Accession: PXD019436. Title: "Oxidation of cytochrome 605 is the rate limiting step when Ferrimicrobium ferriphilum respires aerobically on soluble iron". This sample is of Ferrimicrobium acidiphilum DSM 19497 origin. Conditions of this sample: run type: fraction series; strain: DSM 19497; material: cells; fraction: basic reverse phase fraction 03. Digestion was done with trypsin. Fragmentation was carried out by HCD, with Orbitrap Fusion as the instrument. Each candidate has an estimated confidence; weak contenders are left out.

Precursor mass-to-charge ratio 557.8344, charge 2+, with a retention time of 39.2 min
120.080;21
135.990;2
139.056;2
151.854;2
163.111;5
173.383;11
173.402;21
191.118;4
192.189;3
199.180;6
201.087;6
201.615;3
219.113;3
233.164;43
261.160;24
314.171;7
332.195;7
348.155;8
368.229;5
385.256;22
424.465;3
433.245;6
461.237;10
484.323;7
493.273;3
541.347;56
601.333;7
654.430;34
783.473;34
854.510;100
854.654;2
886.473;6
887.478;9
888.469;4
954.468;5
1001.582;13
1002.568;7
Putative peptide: LFAELGVPIR 99%
PTMs: none
Molecular formula: C53H87N13O13
Bonds covered: 7 of 9
Protein's organism: Ferrimicrobium acidiphilum
Measured neutral mass: 1113.654 Da
Marked peaks:
| m/z | ion |
|---|---|
| 120.080 | immonium F |
| 191.118 | int. FA-CO |
| 201.087 | int. AE |
| 219.113 | int. FA |
| 233.164 | a2+ |
| 261.160 | b2+ |
| 314.171 | int. AEL |
| 332.195 | b3+ |
| 348.155 | int. FAE |
| 368.229 | y3-NH3+ |
| 385.256 | y3+ |
| 433.245 | a4+ |
| 461.237 | b4+ |
| 484.323 | y4+ |
| 541.347 | y5+ |
| 654.430 | y6+ |
| 783.473 | y7+ |
| 854.510 | y8+ |
| 1001.582 | y9+ |